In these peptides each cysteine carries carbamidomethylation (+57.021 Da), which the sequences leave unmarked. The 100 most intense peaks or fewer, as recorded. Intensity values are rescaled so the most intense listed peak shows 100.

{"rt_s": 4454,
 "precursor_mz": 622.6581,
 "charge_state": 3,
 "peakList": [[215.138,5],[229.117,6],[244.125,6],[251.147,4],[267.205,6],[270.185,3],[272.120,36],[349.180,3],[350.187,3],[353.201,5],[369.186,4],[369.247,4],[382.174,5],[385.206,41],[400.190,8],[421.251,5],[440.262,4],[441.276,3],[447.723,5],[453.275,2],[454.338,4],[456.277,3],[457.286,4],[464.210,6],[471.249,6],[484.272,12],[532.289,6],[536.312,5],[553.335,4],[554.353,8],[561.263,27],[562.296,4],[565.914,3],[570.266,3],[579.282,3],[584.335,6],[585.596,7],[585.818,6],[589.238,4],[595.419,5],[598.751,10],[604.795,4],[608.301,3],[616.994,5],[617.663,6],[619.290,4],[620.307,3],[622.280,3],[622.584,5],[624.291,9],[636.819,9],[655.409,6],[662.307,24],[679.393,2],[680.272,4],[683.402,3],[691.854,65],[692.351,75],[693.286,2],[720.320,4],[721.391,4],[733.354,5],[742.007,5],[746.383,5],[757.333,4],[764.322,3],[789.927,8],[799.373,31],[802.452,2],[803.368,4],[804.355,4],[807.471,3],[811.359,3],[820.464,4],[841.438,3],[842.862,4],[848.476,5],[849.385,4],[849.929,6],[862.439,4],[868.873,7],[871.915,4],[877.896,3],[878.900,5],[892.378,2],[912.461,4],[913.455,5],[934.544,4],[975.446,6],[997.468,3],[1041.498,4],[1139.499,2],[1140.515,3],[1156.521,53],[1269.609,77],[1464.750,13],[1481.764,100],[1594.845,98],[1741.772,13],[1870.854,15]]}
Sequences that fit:
#1 DGVIVLIDEIHTPDSSR, probability 99%
Modified residues: none
Formula: C80H132N22O29
Theoretical neutral mass: 1864.9531 Da
Error: -0.3 ppm
Matched intensity: 67%
Bond coverage: 12 of 16
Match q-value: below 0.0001
From protein: Phosphoribosylaminoimidazole-succinocarboxamide synthase (purC, A0A1J7CH74)
Protein positions: 209-225
Precursor neutral mass: 1864.952 Da
Order taken from the database: D1-V3, S15-R17
Interpreted peaks: 1481.764 (y13); 1594.845 (y14); 1269.609 (y11); 692.351 (y12(2+)+i); 691.854 (y12(2+)); 1156.521 (y10); 385.206 (b4); 272.120 (b3); 799.373 (y7); 561.263 (y5); 662.307 (y6); 1464.750 (y13-NH3); 484.272 (b5); 400.190 (y7(2+)); 229.117 (int(ID)); 244.125 (a3); 471.249 (int(LIDE)); 532.289 (y14(3+)); 464.210 (y4); 447.723 (y8-H2O(2+)); 616.994 (precursor-NH3(3+)); 912.461 (y8); 1041.498 (y9); 349.180 (y3); 807.471 (b8-H2O); 1139.499 (y10-NH3)

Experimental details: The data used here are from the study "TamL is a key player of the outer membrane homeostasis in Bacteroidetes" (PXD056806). Species of origin: Flavobacterium johnsoniae. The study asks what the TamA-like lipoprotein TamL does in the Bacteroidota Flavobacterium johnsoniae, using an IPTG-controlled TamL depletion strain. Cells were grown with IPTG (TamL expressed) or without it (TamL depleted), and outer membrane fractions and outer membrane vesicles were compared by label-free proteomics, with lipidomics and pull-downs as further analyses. Enzyme used for proteolysis: trypsin. Analysis was carried out on timsTOF Pro.